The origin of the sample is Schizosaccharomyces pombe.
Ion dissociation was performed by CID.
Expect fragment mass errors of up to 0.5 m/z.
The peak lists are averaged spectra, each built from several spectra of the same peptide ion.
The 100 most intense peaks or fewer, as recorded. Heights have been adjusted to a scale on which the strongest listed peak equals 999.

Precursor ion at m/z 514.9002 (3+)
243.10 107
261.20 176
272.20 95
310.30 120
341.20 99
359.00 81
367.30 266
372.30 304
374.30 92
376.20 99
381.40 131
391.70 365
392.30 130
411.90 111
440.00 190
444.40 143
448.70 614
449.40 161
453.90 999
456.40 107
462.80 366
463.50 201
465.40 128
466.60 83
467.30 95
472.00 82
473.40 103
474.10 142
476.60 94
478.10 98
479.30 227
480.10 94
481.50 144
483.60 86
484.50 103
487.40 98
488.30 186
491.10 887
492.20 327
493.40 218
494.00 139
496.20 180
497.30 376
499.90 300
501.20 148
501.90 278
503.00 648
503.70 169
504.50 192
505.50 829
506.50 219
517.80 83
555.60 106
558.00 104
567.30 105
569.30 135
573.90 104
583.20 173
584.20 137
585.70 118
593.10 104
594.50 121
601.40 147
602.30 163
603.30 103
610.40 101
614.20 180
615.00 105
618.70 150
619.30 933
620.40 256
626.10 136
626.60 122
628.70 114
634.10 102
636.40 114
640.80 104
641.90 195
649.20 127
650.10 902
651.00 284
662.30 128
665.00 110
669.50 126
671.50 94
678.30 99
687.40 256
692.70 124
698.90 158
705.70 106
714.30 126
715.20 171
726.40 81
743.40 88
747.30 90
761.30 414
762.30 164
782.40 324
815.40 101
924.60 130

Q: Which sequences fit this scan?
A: TLHDFFYQDDNK (very high)

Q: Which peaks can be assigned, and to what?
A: b7-H2O^2+ (453.90), y5 (619.30), y4 (491.10), b6 (761.30), b7^2+ (462.80), y6^2+ (391.70), y4 M+1 (492.20), y6 (782.40), b6-H2O^2+ (372.30), y5 M+1 (620.40), b10^2+ (641.90), b5 (614.20), y2 (261.20), b6 M+1 (762.30), b11^2+ (698.90), b6^2+ (381.40), y7^2+ (465.40), y10^2+ (665.00), y3 (376.20), b4 (467.30)

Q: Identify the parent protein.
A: Probable vacuolar protein sorting-associated protein 16 homolog (vps16, Q9UT38), residues 611 to 622.

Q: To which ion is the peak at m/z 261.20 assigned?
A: The peak at m/z 261.20 belongs to y2, i.e. the last 2 residues (NK), charge 1+.